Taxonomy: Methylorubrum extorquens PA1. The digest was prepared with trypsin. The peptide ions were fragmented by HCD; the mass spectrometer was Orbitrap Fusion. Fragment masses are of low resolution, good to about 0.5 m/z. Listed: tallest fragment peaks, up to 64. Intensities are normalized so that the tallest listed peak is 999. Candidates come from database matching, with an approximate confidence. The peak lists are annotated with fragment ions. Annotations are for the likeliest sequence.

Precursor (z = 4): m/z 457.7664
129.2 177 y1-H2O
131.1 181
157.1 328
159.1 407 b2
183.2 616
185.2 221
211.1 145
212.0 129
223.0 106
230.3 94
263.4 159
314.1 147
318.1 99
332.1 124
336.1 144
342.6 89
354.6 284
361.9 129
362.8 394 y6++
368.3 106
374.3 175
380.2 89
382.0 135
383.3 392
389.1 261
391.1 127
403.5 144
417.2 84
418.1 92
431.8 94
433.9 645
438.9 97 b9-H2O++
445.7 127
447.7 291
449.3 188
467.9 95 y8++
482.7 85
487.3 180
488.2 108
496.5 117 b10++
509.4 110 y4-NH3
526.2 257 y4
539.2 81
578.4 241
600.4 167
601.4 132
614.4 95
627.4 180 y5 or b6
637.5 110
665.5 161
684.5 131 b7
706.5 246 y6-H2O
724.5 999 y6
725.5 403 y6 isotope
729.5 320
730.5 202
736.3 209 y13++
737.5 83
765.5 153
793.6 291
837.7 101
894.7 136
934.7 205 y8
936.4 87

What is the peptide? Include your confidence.
TGAQIRGPIPLPTHIEK
Confidence in the match: almost certain, 99%